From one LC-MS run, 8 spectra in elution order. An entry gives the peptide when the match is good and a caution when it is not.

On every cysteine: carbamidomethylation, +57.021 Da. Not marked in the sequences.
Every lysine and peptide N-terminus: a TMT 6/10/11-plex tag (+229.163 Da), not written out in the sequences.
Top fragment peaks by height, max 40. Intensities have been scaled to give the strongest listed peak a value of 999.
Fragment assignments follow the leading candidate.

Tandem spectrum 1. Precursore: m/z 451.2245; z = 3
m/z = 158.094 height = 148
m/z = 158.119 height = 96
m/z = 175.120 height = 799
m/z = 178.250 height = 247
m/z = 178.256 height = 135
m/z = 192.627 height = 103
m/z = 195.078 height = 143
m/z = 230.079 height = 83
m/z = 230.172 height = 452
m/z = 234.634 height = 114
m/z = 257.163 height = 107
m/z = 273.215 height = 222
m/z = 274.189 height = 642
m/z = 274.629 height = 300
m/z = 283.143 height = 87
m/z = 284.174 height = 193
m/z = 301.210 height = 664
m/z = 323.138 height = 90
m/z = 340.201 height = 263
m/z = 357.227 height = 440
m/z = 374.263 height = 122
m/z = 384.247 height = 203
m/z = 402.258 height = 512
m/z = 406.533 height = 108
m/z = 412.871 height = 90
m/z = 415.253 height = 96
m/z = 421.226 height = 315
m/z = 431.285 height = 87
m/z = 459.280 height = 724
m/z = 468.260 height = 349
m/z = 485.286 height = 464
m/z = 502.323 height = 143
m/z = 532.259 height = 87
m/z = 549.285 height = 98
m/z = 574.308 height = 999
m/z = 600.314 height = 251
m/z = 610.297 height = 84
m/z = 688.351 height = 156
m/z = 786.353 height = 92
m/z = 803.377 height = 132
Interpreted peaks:
175.120: y1
274.189: y2
421.226: y3
549.285: y4
301.210: b1
402.258: b2
459.280: b3
574.308: b4
688.351: b5
803.377: b6
158.094: y1-NH3
257.163: y2-NH3
357.227: y3-CH4SO
485.286: y4-CH4SO
532.259: y4-NH3
600.314: y5-CH4SO
384.247: b2-H2O
786.353: b6-NH3
273.215: a1
374.263: a2
431.285: a3
230.079: int DN
230.172: intact tag
Sequence: ATGDNDQM[+15.9949]VR
ID confidence: 99%
Competing matches: none found
Monoisotopic mass: 1350.6401 Da

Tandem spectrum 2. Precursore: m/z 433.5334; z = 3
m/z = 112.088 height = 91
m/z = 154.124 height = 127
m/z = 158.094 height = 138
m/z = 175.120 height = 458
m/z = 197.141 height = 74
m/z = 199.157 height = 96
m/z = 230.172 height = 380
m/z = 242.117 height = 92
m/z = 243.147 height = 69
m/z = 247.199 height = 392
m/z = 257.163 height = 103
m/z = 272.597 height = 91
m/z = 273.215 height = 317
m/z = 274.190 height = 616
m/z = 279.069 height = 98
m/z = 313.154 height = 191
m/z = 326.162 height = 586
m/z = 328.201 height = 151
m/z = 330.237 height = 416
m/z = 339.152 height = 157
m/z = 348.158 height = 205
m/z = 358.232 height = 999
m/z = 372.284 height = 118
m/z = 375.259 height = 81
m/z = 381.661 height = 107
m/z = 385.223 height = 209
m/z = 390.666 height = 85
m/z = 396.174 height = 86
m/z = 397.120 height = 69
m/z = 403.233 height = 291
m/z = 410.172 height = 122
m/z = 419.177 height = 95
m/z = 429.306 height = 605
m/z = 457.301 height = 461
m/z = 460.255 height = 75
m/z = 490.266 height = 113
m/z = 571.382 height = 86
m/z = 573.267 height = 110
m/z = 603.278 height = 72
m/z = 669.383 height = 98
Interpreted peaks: none made
Sequence: no peptide assigned

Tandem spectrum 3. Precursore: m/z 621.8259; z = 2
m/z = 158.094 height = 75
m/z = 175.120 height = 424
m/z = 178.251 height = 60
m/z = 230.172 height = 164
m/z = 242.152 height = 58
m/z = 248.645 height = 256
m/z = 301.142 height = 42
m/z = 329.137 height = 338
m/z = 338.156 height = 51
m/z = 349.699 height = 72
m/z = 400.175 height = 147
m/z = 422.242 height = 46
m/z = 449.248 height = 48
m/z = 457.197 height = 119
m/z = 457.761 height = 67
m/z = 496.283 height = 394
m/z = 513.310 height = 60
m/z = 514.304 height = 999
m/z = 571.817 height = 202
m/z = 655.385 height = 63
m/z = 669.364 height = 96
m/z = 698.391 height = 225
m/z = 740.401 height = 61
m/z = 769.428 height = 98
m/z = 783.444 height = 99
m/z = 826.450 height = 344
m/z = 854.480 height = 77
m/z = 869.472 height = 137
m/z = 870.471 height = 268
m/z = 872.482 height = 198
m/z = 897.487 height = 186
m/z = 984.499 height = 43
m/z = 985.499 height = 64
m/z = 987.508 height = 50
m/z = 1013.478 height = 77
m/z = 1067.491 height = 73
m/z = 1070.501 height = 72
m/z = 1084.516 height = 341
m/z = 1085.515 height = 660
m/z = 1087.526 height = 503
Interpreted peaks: none made
Sequence: no peptide assigned

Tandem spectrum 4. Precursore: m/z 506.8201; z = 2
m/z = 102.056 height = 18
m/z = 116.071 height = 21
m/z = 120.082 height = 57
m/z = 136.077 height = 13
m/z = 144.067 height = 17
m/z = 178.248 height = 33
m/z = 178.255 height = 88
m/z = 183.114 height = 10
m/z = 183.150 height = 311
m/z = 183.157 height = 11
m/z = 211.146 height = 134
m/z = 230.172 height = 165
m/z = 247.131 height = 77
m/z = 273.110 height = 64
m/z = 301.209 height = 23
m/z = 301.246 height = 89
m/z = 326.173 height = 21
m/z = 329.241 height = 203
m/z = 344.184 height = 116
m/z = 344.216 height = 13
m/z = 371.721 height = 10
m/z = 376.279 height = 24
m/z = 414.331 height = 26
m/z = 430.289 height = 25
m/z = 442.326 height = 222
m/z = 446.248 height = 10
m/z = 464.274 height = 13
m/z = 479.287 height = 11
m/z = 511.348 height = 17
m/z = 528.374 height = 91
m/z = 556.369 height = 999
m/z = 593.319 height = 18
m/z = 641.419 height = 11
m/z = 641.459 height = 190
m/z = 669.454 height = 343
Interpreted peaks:
247.131: y2
344.184: y3
329.241: b1
442.326: b2
556.369: b3
669.454: b4
326.173: y3-H2O
301.246: a1
414.331: a2
528.374: a3
641.459: a4
183.150: int IP-CO
211.146: int IP
230.172: intact tag
Sequence: VINIPLD
ID confidence: 60%
Competing matches: none of these 40%

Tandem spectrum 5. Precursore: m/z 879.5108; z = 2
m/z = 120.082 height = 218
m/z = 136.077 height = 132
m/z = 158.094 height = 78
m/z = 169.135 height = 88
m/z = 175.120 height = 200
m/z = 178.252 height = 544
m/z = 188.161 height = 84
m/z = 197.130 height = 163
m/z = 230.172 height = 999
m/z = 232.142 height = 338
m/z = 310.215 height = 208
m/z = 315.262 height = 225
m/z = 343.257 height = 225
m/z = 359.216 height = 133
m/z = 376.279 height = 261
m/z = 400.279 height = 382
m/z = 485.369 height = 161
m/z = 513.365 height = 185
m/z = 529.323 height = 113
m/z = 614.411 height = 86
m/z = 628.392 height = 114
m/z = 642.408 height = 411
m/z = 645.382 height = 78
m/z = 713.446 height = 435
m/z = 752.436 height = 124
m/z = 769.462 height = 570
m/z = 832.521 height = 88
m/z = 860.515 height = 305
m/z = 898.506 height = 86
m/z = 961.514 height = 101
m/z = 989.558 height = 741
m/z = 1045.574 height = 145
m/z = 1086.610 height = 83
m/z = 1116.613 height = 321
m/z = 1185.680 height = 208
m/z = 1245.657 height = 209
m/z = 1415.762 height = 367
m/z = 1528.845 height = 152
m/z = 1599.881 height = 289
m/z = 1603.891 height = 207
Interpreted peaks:
175.120: y1
1116.613: y11
1245.657: y12
1415.762: y14
343.257: b1
400.279: b2
513.365: b3
642.408: b4
158.094: y1-NH3
315.262: a1
485.369: a3
614.411: a4
230.172: intact tag
Sequence: IGIEGVESNLGTAIR
ID confidence: 75%
Competing matches: none of these 25%

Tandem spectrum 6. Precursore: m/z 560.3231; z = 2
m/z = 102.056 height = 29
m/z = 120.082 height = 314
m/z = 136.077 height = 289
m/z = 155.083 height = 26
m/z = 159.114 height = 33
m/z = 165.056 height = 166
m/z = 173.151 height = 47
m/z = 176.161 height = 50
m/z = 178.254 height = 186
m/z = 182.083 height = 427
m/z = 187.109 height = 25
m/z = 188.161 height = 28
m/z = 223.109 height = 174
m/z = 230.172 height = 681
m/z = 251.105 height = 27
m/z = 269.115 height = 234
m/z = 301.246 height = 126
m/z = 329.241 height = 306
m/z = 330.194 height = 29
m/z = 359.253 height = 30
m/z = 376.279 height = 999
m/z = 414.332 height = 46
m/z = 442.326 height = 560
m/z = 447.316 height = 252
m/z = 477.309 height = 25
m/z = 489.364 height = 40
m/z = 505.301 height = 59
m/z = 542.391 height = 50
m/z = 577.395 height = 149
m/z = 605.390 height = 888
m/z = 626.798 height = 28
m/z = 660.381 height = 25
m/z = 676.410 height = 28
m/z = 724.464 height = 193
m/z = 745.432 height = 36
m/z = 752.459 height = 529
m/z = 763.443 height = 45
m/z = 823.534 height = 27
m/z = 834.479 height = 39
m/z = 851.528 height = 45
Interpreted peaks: none made
Sequence: unassigned

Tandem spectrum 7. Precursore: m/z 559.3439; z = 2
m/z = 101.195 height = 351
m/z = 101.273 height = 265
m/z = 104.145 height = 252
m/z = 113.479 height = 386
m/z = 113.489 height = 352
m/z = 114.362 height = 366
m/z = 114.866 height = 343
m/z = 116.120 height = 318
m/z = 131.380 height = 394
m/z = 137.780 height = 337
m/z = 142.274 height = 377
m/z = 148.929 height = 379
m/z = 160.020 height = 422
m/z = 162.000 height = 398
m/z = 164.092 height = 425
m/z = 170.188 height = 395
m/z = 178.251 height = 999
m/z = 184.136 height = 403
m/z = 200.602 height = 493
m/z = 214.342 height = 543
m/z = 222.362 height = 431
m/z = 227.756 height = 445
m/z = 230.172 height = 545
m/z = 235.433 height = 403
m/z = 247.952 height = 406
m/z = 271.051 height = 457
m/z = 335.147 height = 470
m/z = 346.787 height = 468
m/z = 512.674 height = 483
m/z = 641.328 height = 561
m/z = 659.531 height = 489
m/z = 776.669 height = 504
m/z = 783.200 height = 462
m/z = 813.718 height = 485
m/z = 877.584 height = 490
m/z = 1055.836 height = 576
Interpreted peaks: none made
Sequence: no peptide assigned

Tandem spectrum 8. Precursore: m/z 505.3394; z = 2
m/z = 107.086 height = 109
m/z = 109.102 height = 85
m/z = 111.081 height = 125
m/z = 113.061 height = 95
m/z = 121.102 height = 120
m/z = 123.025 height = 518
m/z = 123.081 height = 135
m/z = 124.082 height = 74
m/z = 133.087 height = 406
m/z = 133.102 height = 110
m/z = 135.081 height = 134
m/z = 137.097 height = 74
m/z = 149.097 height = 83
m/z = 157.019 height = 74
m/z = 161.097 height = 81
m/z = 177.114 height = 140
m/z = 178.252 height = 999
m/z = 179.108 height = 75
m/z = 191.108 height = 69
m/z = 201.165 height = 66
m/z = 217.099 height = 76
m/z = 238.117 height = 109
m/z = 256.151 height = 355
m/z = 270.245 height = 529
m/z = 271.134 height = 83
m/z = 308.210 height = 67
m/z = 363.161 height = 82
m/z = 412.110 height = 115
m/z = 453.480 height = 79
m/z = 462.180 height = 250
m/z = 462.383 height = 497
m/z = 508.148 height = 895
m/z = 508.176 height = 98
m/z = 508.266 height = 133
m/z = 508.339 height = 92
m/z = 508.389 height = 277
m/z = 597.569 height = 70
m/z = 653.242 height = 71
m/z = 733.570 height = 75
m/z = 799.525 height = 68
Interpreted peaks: none made
Sequence: not identified

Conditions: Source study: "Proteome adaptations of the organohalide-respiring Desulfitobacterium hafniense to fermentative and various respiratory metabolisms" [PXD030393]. The sample is from Desulfitobacterium hafniense DCB-2. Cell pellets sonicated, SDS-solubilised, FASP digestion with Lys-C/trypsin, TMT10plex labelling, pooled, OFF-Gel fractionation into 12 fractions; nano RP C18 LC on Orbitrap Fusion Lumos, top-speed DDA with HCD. Sample details: strain: DCB-2; material: cells; extract: OFF-Gel peptide fraction; fraction: 01. Protein digestion was performed with trypsin. The measurements used Orbitrap Fusion Lumos as the mass spectrometer and HCD for fragmentation.